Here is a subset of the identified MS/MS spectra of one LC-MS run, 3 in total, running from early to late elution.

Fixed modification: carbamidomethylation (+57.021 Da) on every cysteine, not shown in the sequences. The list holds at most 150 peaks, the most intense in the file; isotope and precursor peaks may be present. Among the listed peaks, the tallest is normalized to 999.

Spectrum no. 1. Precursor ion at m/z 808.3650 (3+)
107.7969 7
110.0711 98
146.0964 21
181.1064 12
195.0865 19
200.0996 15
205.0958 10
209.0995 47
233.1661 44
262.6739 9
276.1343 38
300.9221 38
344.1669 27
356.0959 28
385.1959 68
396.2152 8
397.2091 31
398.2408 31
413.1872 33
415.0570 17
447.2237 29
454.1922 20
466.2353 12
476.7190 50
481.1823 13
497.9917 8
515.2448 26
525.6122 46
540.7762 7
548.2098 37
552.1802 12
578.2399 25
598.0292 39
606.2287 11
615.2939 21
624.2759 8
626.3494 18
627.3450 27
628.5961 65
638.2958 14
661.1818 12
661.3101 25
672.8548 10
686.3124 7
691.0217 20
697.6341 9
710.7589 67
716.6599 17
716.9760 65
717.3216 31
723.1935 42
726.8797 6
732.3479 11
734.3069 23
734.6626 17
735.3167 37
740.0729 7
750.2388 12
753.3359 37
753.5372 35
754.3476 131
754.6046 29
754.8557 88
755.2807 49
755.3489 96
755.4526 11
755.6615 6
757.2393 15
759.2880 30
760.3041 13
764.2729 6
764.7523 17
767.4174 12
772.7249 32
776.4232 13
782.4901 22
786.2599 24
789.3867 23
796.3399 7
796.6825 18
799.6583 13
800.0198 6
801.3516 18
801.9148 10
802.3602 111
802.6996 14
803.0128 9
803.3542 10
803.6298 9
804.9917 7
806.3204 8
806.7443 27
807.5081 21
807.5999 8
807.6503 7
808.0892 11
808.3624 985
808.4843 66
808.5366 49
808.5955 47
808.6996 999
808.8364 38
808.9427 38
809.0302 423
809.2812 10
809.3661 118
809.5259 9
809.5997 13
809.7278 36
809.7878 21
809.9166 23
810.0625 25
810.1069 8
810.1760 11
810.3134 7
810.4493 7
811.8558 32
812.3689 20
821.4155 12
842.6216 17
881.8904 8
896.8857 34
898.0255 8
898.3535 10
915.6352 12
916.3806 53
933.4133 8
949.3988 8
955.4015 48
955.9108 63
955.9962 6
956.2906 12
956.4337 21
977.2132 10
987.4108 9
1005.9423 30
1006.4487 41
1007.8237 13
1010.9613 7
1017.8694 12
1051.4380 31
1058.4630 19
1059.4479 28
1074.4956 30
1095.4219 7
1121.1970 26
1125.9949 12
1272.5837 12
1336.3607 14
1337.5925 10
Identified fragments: Imm-H = 110.07 | b2 = 205.10 | b3 = 276.13 | a4 = 385.20 | b4 = 413.19 | y4-NH3 = 515.24 | b6 = 615.29 | y5 = 661.31 | b7 = 686.31 | y12++ = 754.35 | y12++ M+1 = 754.86 | b8 = 801.35 | p-H2O+++ = 802.36 | p-H2O+++ M+1 = 802.70 | p+++ = 808.36 | y13++ = 811.86 | b16++ = 881.89 | b9 = 916.38 | y16++ = 955.40 | y16++ M+1 = 955.91 | y17++ = 1005.94 | y17++ M+1 = 1006.45 | b19-H2O++ = 1051.44 | y18++ = 1074.50
Plausible peptides:
  FGAHTTADDPTVYRDDEEVER (0.90)
Molecular formula: C102H151N29O40
Cleavages seen: 9 of 20
Protein match: 2-oxo acid dehydrogenase (pdhA1, I3R8Q6)

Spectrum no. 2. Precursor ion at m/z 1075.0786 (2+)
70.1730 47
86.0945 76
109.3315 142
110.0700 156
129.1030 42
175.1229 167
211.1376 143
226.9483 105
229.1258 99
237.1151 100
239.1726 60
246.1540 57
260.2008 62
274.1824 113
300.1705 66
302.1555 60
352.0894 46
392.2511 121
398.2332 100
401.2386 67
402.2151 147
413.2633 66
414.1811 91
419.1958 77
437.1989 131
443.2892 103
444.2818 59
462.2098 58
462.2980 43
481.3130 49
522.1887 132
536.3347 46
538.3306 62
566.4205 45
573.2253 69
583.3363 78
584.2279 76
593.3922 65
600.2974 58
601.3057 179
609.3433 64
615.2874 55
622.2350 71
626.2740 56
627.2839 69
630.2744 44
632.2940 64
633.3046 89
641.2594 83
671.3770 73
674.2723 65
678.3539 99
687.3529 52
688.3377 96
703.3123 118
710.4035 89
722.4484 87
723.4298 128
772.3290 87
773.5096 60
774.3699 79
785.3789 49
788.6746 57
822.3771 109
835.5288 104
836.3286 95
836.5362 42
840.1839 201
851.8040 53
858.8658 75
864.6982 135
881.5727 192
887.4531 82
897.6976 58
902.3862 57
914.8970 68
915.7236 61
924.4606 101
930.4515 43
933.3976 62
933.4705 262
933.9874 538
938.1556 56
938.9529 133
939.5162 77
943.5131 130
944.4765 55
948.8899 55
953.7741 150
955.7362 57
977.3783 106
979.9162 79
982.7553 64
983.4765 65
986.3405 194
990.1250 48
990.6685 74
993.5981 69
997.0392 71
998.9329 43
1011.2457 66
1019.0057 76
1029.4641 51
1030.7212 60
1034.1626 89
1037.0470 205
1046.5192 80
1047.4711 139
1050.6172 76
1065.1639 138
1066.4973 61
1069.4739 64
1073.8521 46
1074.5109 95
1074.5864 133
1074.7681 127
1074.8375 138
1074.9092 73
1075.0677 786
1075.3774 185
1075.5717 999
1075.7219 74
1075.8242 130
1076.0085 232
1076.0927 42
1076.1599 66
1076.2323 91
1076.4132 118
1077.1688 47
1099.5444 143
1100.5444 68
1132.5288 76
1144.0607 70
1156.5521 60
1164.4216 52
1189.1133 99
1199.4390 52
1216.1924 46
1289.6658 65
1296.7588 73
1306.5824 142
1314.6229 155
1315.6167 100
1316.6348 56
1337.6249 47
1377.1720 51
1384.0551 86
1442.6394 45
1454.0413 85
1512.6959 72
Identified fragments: Imm-L/I = 86.09 | y2-NH3 = 229.13 | y2 = 246.15 | b6 = 593.39 | y5 = 600.30 | b7 = 722.45 | y7 = 774.37 | b8 = 835.53 | b8 M+1 = 836.54 | y8 = 887.45 | y18-H2O++ = 924.46 | y18++ = 933.47 | b10 = 993.60 | b11 = 1050.62 | p++ = 1075.07 | p++ M+1 = 1075.57 | y10 = 1099.54 | y10 M+1 = 1100.54 | y11 = 1156.55 | y13 = 1314.62 | y13 M+1 = 1315.62
Plausible peptides:
  LGIPLVEIGTGPDISSPEQAR (0.90)
Molecular formula: C94H157N25O32
Cleavages seen: 10 of 20
Protein match: Glutamyl-tRNA(Gln) amidotransferase subunit E (gatE, I3R8K8)

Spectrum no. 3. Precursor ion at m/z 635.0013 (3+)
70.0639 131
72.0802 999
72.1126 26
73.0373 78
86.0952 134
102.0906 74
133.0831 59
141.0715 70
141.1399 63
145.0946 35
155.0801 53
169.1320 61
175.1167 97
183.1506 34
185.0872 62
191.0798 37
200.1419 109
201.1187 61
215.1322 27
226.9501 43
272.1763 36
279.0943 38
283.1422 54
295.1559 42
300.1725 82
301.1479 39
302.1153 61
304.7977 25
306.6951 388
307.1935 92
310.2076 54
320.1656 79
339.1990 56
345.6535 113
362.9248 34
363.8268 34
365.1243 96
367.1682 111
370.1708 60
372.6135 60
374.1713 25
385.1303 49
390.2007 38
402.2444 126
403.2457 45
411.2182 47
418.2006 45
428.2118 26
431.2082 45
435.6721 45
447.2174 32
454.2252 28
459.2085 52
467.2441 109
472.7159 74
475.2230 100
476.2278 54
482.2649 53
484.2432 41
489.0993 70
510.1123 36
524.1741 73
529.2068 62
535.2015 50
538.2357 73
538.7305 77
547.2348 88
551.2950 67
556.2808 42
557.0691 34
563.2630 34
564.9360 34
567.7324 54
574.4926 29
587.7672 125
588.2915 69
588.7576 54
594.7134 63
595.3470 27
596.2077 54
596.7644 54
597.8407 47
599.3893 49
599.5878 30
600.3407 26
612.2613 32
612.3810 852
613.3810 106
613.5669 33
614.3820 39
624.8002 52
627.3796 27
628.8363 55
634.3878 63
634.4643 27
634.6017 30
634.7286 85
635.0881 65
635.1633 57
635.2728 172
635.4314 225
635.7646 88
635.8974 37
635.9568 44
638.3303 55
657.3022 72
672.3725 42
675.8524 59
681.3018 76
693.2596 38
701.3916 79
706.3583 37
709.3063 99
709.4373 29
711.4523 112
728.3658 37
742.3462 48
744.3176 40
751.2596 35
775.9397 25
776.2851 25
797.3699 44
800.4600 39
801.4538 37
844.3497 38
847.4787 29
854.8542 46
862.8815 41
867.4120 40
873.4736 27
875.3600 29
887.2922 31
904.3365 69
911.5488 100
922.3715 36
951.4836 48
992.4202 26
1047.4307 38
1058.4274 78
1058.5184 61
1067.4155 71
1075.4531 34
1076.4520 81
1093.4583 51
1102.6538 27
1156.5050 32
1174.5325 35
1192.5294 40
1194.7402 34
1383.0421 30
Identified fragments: Imm-P = 70.06 | Imm-V = 72.08 | Imm-L/I = 86.10 | y1 = 175.12 | a2 = 272.18 | b2 = 300.17 | y6++ = 306.70 | y6++ M+1 = 307.19 | y4 = 402.24 | y4 M+1 = 403.25 | b3 = 431.21 | y6-NH3 = 595.35 | y12++ = 597.84 | y6 = 612.38 | y6 M+1 = 613.38 | y6 M+2 = 614.38 | a5 = 681.30 | b5 = 709.31 | y7 = 711.45 | y14-NH3++ = 728.37 | y9 = 911.55 | b8 = 992.42 | b9-H2O = 1075.45 | b9 = 1093.46 | b10-H2O = 1174.53 | b10 = 1192.53
Plausible peptides:
  WLMDYPDATVVPIVGAR (0.99)
Molecular formula: C88H135N21O24S
Cleavages seen: 9 of 16
Protein match: Aldo/keto reductase (HFX_1006, I3R3B4)

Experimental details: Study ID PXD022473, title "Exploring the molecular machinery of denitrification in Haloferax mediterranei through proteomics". Organism of origin: Haloferax mediterranei ATCC 33500. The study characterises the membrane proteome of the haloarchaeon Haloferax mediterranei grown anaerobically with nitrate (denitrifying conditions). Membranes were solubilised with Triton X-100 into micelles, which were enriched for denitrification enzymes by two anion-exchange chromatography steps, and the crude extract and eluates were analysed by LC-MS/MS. Recorded for this sample: strain: R-4 (ATCC 33500); material: membrane fraction (detergent micelles); genotype: wild type; treatment: anaerobic with 50 mM nitrate (denitrifying); time: 6 days anaerobic incubation; medium: 20% salt water with 0.5% yeast extract; extract: Triton X-100 solubilised membrane proteins; method: reversed-phase peptide LC, positive ESI QTOF, Auto MS/MS. Proteins were proteolysed with trypsin. The method of fragmentation was CID.